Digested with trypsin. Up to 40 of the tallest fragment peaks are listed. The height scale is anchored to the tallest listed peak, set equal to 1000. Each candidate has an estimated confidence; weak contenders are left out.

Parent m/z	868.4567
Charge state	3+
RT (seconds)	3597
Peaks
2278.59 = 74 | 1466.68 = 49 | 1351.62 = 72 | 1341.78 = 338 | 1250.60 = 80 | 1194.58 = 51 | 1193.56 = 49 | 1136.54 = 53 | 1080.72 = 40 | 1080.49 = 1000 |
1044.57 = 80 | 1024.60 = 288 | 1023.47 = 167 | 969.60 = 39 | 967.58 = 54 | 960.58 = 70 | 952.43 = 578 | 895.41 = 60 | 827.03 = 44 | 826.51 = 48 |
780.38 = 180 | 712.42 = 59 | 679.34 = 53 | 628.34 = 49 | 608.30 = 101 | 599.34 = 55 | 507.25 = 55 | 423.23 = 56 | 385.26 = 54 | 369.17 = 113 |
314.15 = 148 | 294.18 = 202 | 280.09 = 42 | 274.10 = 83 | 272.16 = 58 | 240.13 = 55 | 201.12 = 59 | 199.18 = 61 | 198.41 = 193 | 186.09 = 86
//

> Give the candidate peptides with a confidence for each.
LIEKDLIAAGLSEGIGAGDTATTGSSR, 99%

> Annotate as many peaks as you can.
186.09 is internal-GAG | 199.18 is a2 | 201.12 is internal-LS | 274.10 is internal-SEG | 507.25 is y5 | 599.34 is b5 | 608.30 is y6 | 679.34 is y7 | 712.42 is b6 | 780.38 is y8 | 895.41 is y9 | 952.43 is y10 | 967.58 is b9 | 1023.47 is y11 | 1024.60 is b10 | 1080.49 is y12 | 1193.56 is y13 | 1250.60 is y14 | 1466.68 is y16
Probably co-isolated: TAVLSQSC[Carbamidomethyl]LFEDPIR, 2+, precursor 868.44. Ions: 272.16 is b3 | 385.26 is y3 | 1136.54 is y9 | 1351.62 is b12